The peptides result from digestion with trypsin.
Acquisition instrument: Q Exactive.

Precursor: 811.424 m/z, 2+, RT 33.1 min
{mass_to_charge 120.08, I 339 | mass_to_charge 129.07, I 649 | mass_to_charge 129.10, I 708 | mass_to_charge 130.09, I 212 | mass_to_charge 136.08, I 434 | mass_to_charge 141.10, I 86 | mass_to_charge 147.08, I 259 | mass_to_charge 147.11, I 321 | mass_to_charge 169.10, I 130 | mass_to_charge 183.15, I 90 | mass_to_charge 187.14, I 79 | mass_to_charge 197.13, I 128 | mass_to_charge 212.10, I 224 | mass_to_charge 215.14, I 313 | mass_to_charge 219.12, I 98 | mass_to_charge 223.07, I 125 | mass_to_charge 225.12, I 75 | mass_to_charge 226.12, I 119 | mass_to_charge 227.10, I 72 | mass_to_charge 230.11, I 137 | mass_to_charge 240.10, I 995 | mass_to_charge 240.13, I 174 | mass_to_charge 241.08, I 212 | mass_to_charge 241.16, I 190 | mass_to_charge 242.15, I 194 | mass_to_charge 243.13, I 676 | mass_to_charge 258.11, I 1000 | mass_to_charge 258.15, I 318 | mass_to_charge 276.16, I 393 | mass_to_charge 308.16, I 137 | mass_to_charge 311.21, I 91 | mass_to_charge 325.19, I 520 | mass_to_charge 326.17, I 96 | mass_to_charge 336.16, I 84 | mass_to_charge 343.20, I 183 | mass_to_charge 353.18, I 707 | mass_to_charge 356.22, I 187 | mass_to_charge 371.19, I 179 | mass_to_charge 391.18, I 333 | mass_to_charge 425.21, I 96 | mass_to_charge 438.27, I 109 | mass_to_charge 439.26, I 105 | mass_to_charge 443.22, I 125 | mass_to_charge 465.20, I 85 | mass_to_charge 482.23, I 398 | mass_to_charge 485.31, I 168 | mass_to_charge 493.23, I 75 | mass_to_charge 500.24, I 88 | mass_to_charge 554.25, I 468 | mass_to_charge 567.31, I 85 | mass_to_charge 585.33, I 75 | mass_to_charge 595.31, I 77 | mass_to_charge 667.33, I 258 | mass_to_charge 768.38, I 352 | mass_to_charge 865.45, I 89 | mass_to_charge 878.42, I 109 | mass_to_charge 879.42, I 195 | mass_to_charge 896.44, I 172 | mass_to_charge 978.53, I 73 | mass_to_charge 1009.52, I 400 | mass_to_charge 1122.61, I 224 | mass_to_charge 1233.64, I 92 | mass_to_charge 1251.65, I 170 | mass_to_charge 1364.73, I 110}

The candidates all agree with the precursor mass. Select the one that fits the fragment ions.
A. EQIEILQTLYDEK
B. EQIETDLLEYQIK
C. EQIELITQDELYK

The peptide is EQIEILQTLYDEK (A).

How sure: 99%
Peak annotations:
258.11: b2
240.10: b2-H2O
129.10: y1-H2O
353.18: b3-H2O
243.13: int IE
554.25: y4
136.08: imm Y
1009.52: y8
482.23: b4-H2O
276.16: y2
768.38: y6
391.18: y3
147.11: y1
258.15: y2-H2O
215.14: int TL
667.33: y5
1122.61: y9
130.09: y1-NH3
241.08: b2-NH3
879.42: y7-NH3
242.15: int QI
356.22: int IEI
343.20: a3
371.19: b3
896.44: y7
1251.65: y10
230.11: a2
197.13: int TL-H2O
1364.73: y11
878.42: y7-H2O
1233.64: y10-H2O
500.24: b4
187.14: int TL-CO
595.31: b5-H2O
225.12: int IE-H2O
493.23: int TLYD